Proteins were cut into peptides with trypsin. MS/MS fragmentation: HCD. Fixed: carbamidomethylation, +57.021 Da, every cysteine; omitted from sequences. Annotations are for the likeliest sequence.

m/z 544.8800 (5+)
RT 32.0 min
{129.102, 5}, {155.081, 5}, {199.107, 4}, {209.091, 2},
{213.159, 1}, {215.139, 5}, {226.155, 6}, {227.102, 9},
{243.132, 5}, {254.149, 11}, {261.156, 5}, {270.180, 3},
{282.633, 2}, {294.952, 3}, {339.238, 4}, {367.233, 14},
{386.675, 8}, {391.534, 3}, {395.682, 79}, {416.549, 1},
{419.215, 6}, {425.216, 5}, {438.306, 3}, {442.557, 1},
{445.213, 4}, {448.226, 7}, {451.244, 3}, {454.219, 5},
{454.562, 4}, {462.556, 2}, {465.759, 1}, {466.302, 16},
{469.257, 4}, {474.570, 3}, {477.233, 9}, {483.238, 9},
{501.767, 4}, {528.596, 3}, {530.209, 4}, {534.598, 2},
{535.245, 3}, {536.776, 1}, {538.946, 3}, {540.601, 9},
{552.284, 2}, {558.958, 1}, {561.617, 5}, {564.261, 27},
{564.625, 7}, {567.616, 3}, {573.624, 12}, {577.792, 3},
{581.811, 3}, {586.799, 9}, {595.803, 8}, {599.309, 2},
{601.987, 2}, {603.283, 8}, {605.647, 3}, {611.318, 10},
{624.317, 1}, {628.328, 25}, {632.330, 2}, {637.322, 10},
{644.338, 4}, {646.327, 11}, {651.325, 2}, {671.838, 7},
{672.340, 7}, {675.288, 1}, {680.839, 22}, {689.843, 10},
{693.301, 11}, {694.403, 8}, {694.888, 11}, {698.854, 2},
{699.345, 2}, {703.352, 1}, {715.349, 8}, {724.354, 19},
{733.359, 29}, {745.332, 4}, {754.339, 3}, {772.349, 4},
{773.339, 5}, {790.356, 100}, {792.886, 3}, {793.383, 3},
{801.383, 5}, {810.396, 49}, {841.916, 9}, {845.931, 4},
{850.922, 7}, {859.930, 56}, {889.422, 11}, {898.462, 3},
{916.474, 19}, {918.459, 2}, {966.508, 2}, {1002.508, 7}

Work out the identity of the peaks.
261.156: y2 +NK
477.233: y4 +SE
564.261: y5 +S
282.633: y5++
693.301: y6 +E
790.356: y7 +P
395.682: y7++
889.422: y8 +V
445.213: y8++
628.328: y12++
671.838: y13++ +S
651.325: b5
451.244: b7++ +HL
1002.508: b8 +T
501.767: b8++
595.803: b10++ +ST
646.327: b11++ +T
689.843: b12++ +S
733.359: b13++ +S
810.396: b15++ +PG
540.601: b15+++
859.930: b16++ +V
573.624: b16+++
916.474: b17++ +I
611.318: b17+++
644.338: b18+++ +V
129.102: y1-H2O
675.288: y6-H2O
772.349: y7-H2O
773.339: y7-NH3
386.675: y7-H2O++
586.799: b10-H2O++
637.322: b11-H2O++
680.839: b12-H2O++
724.354: b13-H2O++
801.383: b15-H2O++
850.922: b16-H2O++
155.081: int PG
199.107: int PE-CO
209.091: int PE-H2O
213.159: int VI
215.139: int LT
227.102: int PE
254.149: int PGV
270.180: int GVI
367.233: int PGVI
466.302: int PGVIV
530.209: int PESSE
672.340: y13++ isotope

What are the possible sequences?
KHRNDHLTSTTSSPGVIVPESSENK
How sure: high, 90%

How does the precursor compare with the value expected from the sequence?
Using the theoretical m/z of 544.8778, one obtains an error of +4.1 ppm.